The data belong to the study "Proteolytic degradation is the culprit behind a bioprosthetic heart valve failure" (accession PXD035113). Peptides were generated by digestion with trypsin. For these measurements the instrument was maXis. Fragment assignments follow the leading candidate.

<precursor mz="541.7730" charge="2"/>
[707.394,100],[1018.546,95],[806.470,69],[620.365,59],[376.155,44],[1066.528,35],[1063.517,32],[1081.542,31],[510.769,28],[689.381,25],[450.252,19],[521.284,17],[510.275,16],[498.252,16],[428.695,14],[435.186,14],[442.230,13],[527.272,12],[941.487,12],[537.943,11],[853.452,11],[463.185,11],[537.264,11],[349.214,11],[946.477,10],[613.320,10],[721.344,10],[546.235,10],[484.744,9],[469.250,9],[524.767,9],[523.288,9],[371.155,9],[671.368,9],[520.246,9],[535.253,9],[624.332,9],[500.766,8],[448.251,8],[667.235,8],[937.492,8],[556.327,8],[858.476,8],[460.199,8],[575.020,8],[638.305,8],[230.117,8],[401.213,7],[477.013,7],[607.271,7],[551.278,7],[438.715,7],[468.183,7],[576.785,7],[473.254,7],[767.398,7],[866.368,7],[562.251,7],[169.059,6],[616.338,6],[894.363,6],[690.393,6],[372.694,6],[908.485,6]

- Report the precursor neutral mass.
  In daltons, 1081.531, from (m/z − 1.00728) × 2.

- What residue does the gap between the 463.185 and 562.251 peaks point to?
  Taking the difference yields 99.066, in agreement with valine (V), residue mass 99.068.

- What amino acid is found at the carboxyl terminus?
  Lysine, i.e. K.

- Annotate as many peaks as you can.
  y3 349.214, b3 376.155, y4 450.252, b4 463.185, y5 521.284, b5 562.251, y6 620.365, y7-H2O 689.381, y7 707.394, y8 806.470

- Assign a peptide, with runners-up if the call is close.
  - M[+15.9949]EVSVATTTK - 99%

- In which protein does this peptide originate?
  Apolipoprotein B-100 (APOB, P04114), residues 3421 to 3430.

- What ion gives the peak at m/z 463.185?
  The identity of the m/z 463.185 peak is b4: the first 4 residues (MEVS), charge 1+.

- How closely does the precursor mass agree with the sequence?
  Compared with the calculated m/z (541.7735), the error amounts to -1.0 ppm.